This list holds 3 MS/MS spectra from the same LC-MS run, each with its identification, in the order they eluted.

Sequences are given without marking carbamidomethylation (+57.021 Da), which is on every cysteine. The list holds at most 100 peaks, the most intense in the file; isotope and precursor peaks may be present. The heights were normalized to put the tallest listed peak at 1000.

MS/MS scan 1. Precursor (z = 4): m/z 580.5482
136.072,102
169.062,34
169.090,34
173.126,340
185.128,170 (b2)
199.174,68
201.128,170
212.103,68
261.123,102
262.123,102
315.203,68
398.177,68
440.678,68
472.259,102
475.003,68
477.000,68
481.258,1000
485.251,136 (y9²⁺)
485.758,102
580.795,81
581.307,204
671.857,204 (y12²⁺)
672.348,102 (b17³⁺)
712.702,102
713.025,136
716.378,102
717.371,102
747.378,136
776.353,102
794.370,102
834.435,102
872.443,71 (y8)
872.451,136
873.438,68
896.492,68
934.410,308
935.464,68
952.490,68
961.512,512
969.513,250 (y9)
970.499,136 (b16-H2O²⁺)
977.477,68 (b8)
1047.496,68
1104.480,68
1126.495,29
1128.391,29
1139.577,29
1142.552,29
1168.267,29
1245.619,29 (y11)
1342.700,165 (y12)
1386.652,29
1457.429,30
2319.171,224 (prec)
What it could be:
  LAEWKHPDPYIPPCRPGGTK, probability 90%

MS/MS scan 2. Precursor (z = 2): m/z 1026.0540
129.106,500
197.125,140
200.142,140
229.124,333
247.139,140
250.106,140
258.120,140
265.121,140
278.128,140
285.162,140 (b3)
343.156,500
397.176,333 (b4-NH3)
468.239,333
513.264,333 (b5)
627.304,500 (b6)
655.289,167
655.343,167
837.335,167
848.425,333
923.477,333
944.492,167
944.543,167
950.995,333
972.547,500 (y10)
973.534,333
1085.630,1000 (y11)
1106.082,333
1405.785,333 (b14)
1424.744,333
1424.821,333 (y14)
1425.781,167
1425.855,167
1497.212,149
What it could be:
  VANEVNPEILGGLVVEVGDK, probability 90%

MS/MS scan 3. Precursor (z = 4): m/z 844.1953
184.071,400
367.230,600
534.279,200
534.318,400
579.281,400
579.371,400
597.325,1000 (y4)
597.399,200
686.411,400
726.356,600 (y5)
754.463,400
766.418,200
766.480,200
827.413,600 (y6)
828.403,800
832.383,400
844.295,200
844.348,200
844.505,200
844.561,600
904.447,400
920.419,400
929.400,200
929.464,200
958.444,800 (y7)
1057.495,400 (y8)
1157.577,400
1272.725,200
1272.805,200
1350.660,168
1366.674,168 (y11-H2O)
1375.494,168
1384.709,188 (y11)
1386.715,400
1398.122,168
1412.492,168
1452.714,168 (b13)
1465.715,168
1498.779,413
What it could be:
  ISIHNVCEDSLLATPLIIDLVVMTEFFQR, probability 90%

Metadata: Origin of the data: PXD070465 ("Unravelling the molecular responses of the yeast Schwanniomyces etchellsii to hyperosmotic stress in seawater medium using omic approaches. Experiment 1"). Schwanniomyces etchellsii was grown in freshwater-based (YPD) or seawater-based (SW-YPD) medium and sampled at different growth stages. Proteomes were compared to find molecular features behind its halotolerance. Conditions of this sample: organism: Schwanniomyces etchellsii; strain: CECT 11406; material: yeast cells. Proteolysis was carried out with trypsin. Instrument = TripleTOF 6600+.